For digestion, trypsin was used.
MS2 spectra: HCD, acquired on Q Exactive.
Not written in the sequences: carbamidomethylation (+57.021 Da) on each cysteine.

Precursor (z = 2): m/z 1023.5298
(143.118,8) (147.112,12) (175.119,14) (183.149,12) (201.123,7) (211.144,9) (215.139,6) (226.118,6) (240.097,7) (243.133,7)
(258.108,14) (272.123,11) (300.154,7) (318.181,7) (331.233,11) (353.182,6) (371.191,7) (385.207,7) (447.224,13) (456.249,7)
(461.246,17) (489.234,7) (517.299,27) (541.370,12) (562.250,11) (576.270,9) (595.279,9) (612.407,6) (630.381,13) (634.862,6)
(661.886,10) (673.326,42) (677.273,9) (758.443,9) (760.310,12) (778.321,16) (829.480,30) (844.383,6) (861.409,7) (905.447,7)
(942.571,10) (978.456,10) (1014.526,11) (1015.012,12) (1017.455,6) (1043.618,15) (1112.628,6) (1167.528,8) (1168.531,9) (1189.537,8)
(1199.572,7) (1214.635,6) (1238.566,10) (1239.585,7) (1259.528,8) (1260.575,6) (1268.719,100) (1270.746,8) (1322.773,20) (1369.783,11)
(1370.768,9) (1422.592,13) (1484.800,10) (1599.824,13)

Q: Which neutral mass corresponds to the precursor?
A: 2045.045 Da, the result of (m/z minus 1.00728) times 2.

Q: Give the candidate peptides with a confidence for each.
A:
#1 FGLEDDTPQTLAQIGEALK	90%

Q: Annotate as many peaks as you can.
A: y1 (147.11); y3 (331.23); y5 (517.30); y6 (630.38); y7 (758.44); y8 (829.48); y9 (942.57); y10 (1043.62); y12 (1268.72); y12^2+ (634.86); y13 (1369.78); y14 (1484.80); y15 (1599.82); b3 (318.18); b4 (447.22); b5 (562.25); b6 (677.27); b7 (778.32); b7-H2O (760.31); b11-H2O (1199.57); precursor-H2O^2+ (1014.53); precursor-NH3^2+ (1015.01); internal-TL (215.14); internal-PQ (226.12); internal-GEA-H2O (240.10); internal-LE (243.13); internal-GEA (258.11); internal-GLE (300.15); internal-IGEA (371.19)

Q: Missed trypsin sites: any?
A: No missed sites.